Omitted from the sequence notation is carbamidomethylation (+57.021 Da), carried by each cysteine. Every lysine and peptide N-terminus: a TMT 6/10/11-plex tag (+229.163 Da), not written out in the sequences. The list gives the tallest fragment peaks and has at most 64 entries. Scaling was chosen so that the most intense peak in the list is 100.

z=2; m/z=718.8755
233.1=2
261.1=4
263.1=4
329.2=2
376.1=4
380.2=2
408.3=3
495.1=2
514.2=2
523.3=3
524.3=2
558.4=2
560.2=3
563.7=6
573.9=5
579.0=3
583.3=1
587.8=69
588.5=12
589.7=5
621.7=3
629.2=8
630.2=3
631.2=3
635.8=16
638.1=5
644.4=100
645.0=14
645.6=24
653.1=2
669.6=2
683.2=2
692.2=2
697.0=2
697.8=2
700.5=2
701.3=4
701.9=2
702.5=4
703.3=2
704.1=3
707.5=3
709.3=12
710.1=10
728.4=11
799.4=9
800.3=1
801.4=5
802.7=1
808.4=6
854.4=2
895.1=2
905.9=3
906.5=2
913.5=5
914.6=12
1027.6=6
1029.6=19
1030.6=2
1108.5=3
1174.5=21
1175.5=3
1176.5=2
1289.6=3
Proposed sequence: VDGGAVANNFLM - almost certain, 99%
Modifications: only the fixed ones
Chemical formula: C60[13C]4H102N15[15N]O19S
Monoisotopic mass: 1435.7332 Da
Error: +2.2 ppm
From protein: Glycerol kinase (glpK, P0A6F4)
Location: 409-420
Taxon: Escherichia coli
Annotated peaks: 263.1 [y2], 638.1 [y5], 709.3 [y6], 808.4 [y7], 1108.5 [y11], 329.2 [b1], 629.2 [b5], 728.4 [b6], 799.4 [b7], 913.5 [b8], 1027.6 [b9], 1174.5 [b10], 630.2 [b5 isotope], 800.3 [b7 isotope], 1175.5 [b10 isotope]

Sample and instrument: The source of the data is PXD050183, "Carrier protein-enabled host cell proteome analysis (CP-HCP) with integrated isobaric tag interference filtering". Sampled organism(s): Escherichia coli. Experimental condition: strain: DH5-alpha; material: cell lysate digest; medium: LB broth. Proteolysis was carried out with trypsin. Measured on Orbitrap Fusion (CID). Fragments were measured at unit resolution, so match them within 0.5 m/z.